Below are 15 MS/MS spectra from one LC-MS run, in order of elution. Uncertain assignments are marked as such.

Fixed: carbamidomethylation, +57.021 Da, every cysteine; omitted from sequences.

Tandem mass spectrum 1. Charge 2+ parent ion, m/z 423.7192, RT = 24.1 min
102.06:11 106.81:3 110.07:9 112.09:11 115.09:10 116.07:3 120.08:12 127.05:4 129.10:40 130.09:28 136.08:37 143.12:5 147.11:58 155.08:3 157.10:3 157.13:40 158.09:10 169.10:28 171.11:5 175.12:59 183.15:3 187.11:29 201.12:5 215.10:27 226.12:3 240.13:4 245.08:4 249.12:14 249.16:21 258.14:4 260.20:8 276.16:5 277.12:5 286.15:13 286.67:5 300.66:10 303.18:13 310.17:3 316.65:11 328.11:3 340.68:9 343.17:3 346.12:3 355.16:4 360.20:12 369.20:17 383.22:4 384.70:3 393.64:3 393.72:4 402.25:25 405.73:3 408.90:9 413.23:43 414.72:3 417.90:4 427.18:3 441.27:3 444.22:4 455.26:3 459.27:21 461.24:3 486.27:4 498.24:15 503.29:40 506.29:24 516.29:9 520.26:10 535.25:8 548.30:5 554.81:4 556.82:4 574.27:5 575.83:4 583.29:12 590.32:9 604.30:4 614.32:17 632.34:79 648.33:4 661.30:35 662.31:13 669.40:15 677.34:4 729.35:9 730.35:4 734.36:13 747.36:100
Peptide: VDETVQR - confident
Mass error: -0.5 ppm; Matched intensity: 38%
What each peak is:
y(6) 747.36
y(5) 632.34
y(1) 175.12
y(4) 503.29
a(2) 187.11
b(2) 215.10
y(3) 402.25
y(5)-H2O 614.32
y(2)-NH3 286.15
y(2) 303.18
E immonium 102.06
R-NH3 immonium 112.09
y(1)-NH3 158.09
y(6)-H2O 729.35
y(4)-NH3 486.27
b(4)-H2O 427.18
DET internal 346.12
DET-H2O internal 328.11

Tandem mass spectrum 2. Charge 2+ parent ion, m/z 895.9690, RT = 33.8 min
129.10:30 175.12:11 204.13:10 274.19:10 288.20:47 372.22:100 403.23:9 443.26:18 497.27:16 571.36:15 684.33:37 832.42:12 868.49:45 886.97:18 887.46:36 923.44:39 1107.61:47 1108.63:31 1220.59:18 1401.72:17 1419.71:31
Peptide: none found

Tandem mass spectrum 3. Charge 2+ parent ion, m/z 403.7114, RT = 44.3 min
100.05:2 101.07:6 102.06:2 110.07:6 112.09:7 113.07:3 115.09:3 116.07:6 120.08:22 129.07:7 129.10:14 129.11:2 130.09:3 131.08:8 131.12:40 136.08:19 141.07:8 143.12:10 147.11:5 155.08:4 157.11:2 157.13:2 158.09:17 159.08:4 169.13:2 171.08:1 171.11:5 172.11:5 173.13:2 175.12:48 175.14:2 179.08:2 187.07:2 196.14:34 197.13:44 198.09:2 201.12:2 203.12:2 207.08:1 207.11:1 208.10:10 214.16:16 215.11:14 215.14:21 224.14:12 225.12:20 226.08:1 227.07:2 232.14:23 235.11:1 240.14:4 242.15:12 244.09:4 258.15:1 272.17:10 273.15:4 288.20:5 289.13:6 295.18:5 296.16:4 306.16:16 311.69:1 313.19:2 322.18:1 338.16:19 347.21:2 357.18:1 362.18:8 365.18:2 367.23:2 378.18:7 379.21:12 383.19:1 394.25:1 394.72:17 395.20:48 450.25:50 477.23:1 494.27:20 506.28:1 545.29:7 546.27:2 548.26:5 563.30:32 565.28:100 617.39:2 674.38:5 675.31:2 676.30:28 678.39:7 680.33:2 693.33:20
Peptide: GIADAFGR - tentative; QIGEFGR - doubtful
More than one sequence is compatible with the scan.
What each peak is (top candidate):
y(4) 450.25
y(1) 175.12
parent-NH3²⁺ 395.20
y(2) 232.14
F immonium 120.08
y(1)-NH3 158.09
a(3) 214.16
y(2)-NH3 215.11
b(3) 242.15
b(3)-H2O 224.14
y(3) 379.21
a(2) 143.12
y(3)-NH3 362.18
R-NH3 immonium 112.09
b(2) 171.11
AD-CO internal 159.08
AD internal 187.07
y(1)-H2O 157.11
R immonium 129.11
b(4) 357.18

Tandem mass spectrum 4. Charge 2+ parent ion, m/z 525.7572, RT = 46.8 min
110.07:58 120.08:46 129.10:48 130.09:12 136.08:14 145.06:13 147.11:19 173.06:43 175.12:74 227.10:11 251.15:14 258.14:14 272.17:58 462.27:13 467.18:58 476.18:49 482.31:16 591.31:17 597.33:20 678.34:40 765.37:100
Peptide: unidentified

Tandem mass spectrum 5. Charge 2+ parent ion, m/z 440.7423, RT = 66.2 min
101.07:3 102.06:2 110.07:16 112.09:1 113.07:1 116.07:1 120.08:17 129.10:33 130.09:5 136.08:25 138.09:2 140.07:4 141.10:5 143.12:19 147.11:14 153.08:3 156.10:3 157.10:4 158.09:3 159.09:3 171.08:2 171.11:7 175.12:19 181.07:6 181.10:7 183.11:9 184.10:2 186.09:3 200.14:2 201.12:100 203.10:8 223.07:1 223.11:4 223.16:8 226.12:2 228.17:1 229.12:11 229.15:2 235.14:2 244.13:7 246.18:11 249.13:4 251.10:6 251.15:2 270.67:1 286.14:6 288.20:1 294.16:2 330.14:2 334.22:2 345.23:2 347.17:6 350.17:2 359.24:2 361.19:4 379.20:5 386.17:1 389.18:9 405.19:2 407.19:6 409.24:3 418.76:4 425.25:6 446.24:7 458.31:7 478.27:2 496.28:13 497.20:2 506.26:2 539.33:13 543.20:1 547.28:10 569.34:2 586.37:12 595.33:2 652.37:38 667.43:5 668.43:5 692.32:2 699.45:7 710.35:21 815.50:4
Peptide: DLGVSYVK - fairly confident
Mass error: -0.2 ppm; Matched intensity: 46%
What each peak is:
a(2) 201.12
y(6) 652.37
y(1)-H2O 129.10
Y immonium 136.08
y(1) 147.11
y(4) 496.28
y(2) 246.18
b(2) 229.12
GVS internal 244.13
b(3) 286.14
GVSY internal 407.19
y(1)-NH3 130.09
y(3) 409.24
y(4)-H2O 478.27
GVS-H2O internal 226.12
VSY internal 350.17
y(2)-NH3 229.15
y(2)-H2O 228.17

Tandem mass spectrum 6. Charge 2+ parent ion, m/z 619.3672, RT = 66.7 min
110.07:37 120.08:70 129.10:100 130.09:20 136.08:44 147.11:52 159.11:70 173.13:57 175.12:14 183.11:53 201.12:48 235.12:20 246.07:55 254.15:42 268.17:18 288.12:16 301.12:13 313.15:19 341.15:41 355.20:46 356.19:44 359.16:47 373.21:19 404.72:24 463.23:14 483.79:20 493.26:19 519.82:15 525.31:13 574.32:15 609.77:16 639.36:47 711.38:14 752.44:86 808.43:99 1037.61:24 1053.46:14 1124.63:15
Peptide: LSATIINHQLK - confident
Mass error: +0.7 ppm; Matched intensity: 49%
What each peak is:
y(1)-H2O 129.10
y(6) 752.44
a(2) 173.13
b(2)-H2O 183.11
y(1) 147.11
b(2) 201.12
y(5) 639.36
b(4)-H2O 355.20
b(3)-H2O 254.15
H immonium 110.07
y(9) 1037.61
y(1)-NH3 130.09
y(8)²⁺ 483.79
b(4) 373.21
y(10) 1124.63
y(4) 525.31

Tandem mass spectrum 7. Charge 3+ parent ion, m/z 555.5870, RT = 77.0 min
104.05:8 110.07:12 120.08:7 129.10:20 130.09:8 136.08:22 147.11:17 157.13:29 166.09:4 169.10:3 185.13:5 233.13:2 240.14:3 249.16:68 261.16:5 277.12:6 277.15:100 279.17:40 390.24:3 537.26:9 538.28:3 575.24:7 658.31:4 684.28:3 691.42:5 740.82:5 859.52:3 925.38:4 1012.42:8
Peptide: ALISMHSSCGDVMEK - fairly confident
Mass error: +1.4 ppm; Matched intensity: 30%
What each peak is:
a(2) 157.13
y(1)-H2O 129.10
y(1) 147.11
H immonium 110.07
M immonium 104.05
y(1)-NH3 130.09
y(9) 1012.42
y(10)²⁺ 575.24
b(2) 185.13
y(13)²⁺ 740.82
y(8) 925.38
y(12)²⁺ 684.28

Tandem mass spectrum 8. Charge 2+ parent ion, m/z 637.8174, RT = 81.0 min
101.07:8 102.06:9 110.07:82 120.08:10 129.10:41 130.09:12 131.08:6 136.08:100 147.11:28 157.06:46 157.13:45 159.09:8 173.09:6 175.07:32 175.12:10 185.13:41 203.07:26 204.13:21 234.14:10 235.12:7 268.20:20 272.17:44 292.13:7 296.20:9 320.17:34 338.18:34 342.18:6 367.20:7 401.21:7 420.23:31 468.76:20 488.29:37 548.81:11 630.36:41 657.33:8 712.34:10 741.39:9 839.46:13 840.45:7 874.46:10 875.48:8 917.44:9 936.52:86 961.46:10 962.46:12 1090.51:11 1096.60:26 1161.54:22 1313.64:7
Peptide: not identified

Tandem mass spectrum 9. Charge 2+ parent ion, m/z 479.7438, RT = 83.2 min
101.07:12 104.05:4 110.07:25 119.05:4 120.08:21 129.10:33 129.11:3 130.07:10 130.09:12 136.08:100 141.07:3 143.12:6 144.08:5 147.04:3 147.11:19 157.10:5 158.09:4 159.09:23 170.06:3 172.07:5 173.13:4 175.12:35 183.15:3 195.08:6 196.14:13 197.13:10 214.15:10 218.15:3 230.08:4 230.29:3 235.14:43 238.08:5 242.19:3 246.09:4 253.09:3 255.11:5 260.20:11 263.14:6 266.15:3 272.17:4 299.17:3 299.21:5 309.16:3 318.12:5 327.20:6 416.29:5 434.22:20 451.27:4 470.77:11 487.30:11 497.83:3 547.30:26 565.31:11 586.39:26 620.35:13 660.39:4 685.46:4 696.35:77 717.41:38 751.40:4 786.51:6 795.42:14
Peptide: YVMNYLR - tentative; YVMNYIR - tentative
Mass alone cannot separate the I and L versions.
What each peak is (top candidate):
Y immonium 136.08
y(5) 696.35
a(2) 235.14
y(1) 175.12
y(6) 795.42
y(4) 565.31
b(2) 263.14
y(1)-NH3 158.09
M immonium 104.05
y(3) 451.27
R immonium 129.11
Likely also present: QLGLIVCR (2+), giving b(3) 299.17, y(3) 434.22, y(4) 547.30, y(6) 717.41

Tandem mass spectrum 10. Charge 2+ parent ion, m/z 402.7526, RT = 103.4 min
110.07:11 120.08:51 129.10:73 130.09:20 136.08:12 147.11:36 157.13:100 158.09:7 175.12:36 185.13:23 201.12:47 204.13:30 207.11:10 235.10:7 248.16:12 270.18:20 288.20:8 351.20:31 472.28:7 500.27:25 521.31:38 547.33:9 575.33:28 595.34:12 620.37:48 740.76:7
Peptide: AIVGLFGK - fairly confident
Mass error: +0.2 ppm; Matched intensity: 66%
What each peak is:
a(2) 157.13
y(1)-H2O 129.10
F immonium 120.08
y(6) 620.37
y(5) 521.31
y(1) 147.11
y(3) 351.20
y(2) 204.13
b(2) 185.13
IVG internal 270.18
y(1)-NH3 130.09

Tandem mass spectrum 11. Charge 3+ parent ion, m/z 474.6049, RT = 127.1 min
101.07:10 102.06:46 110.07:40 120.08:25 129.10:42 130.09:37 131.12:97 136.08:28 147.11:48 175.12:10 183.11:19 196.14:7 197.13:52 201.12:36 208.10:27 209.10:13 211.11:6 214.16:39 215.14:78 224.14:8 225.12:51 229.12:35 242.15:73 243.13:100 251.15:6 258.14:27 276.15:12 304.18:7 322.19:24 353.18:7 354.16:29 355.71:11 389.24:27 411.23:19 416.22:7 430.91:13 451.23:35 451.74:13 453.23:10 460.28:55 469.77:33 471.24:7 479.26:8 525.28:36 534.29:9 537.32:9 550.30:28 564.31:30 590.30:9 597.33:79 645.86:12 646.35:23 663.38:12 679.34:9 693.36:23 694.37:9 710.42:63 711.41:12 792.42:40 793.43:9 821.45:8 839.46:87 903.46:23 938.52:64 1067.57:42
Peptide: no confident match

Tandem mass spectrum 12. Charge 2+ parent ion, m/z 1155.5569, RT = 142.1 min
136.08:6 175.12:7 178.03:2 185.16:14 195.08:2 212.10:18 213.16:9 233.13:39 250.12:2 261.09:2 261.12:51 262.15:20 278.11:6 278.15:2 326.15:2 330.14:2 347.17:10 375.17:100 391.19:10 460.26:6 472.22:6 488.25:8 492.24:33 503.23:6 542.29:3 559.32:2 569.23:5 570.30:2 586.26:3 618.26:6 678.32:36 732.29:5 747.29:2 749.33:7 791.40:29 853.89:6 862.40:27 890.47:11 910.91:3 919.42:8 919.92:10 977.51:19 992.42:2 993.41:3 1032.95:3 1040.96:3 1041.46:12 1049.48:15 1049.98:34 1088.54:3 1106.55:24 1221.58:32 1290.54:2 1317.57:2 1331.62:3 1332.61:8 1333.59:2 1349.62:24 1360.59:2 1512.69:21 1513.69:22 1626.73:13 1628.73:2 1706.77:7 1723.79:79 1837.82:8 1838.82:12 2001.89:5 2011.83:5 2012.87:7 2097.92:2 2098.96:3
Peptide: not identified

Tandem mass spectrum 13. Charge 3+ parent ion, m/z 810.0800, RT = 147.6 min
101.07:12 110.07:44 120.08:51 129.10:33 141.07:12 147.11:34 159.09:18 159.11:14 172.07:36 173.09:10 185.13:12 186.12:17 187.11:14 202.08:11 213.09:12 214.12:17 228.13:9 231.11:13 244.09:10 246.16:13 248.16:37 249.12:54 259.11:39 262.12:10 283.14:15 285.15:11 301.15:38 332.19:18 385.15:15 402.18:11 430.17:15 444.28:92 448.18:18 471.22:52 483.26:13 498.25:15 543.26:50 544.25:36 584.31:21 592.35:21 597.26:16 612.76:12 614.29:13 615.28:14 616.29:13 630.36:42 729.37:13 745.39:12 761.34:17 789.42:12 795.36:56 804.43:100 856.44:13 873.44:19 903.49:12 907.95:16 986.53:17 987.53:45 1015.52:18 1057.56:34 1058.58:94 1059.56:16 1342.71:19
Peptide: VSNVTIWGNHSTTQVPDFLNAK - fairly confident
Mass error: -0.0 ppm; Matched intensity: 29%
What each peak is:
y(7) 804.43
F immonium 120.08
H immonium 110.07
b(3) 301.15
y(1) 147.11
y(1)-H2O 129.10
y(5) 592.35
y(3) 332.19
W immonium 159.09
y(16)²⁺ 907.95
b(3)-H2O 283.14
b(2) 187.11
a(2) 159.11
y(13)²⁺ 729.37
b(5)-H2O 483.26
y(8) 903.49
Q immonium 101.07

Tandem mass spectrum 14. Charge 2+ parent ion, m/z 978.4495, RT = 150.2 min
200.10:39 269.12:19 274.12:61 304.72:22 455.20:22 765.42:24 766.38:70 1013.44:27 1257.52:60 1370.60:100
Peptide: AQSWILEDSCPDYMIK - fairly confident
Mass error: +2.0 ppm; Matched intensity: 90%
What each peak is:
y(11) 1370.60
y(6) 766.38
SW internal 274.12
y(10) 1257.52
b(2) 200.10
y(8) 1013.44
b(4)-H2O 455.20
b(3)-H2O 269.12

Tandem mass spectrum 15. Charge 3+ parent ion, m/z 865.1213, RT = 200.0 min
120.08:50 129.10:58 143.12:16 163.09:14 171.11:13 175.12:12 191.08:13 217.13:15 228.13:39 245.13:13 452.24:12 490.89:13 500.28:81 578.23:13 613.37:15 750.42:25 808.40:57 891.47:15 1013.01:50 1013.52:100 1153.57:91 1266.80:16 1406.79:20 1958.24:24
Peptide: unassigned

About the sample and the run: Enzyme: trypsin. The peptides were measured on Q Exactive.